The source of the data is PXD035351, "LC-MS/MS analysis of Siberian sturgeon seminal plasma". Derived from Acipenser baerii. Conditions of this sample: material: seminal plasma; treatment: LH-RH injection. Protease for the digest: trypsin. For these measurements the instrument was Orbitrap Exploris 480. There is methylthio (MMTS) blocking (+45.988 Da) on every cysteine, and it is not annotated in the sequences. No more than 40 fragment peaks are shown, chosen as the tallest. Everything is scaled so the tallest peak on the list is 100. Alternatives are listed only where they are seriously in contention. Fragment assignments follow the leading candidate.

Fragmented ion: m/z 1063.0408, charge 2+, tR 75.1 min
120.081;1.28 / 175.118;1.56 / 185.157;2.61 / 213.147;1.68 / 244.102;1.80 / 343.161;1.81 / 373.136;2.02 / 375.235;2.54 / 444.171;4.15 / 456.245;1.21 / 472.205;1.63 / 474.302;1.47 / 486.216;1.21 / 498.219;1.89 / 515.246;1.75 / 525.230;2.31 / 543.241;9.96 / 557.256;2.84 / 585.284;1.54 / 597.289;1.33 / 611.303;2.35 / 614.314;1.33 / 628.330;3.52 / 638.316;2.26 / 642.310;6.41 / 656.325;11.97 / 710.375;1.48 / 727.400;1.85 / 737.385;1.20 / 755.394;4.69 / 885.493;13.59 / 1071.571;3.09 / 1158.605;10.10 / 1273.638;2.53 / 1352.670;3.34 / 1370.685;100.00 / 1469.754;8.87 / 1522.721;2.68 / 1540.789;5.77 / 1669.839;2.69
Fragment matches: y1 (175.12), y3 (375.24), y4 (474.30), y7 (885.49), y8 (1071.57), y9 (1158.61), y10 (1273.64), y11 (1370.69), y12 (1469.75), y13 (1540.79), y14 (1669.84), b5 (456.25), b6 (585.28), b7 (656.33), b8 (755.39), y11-H2O (1352.67), b7-H2O (638.32), b8-H2O (737.39), a7 (628.33), a8 (727.40), int. VGGE (343.16), int. GGEE (373.14)
First choice: IVGGEEAVPN[Deamidated]SWPWQVSLR (prob. 99%)
PTMs: deamidation on N10 | Chemical formula: C97H145N25O29 | Calculated monoisotopic mass: 2124.0640 Da | Intensity explained: 79% | Backbone bonds with an ion: 11 of 18 | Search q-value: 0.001 | Neutral mass: 2124.067 Da | Residues the ladder does not order: I1-E5, P13-Q15, S17-L18